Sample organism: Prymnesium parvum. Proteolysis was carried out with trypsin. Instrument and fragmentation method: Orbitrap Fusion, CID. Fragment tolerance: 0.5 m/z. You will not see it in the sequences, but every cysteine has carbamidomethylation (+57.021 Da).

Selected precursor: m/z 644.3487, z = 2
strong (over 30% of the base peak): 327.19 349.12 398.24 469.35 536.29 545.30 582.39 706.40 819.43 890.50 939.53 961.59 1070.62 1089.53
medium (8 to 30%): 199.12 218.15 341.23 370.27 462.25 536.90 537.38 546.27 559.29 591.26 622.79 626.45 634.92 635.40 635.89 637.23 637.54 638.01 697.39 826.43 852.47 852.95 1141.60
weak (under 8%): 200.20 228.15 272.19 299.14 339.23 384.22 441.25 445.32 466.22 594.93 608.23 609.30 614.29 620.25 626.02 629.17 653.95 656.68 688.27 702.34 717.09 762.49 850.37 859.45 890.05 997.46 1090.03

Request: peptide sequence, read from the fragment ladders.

Precursor at m/z 644.3487 and 2+, hence neutral mass 1286.683 Da.

y ladder from the C-terminus, baseline water + proton = 19.018:
y2 218.15: +199.13 = a gap that could be A + K/Q
y3 349.12: +130.97 = M
y4 462.25: +113.13 = L/I
y5 591.26: +129.01 = E
y6 706.40: +115.14 = D
y7 819.43: +113.03 = L/I
y8 890.50: +71.07 = A
y9 961.59: +71.09 = A
y10 1089.53: +127.94 = K/Q
Delta (MH+ - last y): 198.16 = a gap that could be P + T, or V + V

b series from the N-terminal end, starting value H+ (1.007):
b2 199.12: +198.11 = a gap that could be P + T, or V + V
b3 327.19: +128.07 = K/Q
b4 398.24: +71.05 = A
b5 469.35: +71.11 = A
b6 582.39: +113.04 = L/I
b7 697.39: +115.00 = D
b8 826.43: +129.04 = E
b9 939.53: +113.10 = L/I
b10 1070.62: +131.09 = M
b11 1141.60: +70.98 = A
From the final b ion to the full peptide (MH+, water subtracted): 128.08 = K/Q

Together the steps give {198.11}(K/Q)AALDELMA(K/Q), with each open stretch written as its mass. L = Leu or Ile.

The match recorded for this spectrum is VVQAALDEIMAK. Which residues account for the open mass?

- VV: calculated 198.137, observed 198.11
Its calculated mass is 1286.690 Da, and the precursor gives 1286.683.

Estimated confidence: confident
Matched peaks:
199.12  b(2)
218.15  y(2)
299.14  a(3)
327.19  b(3)
349.12  y(3)
370.27  a(4)
398.24  b(4)
441.25  a(5)
445.32  y(4)-NH3
462.25  y(4)
469.35  b(5)
545.30  y(10)^2
582.39  b(6)
591.26  y(5)
594.93  y(11)^2
635.40  precursor-H2O^2
688.27  y(6)-H2O
697.39  b(7)
706.40  y(6)
819.43  y(7)
826.43  b(8)
890.50  y(8)
939.53  b(9)
961.59  y(9)
1070.62  b(10)
1089.53  y(10)
1141.60  b(11)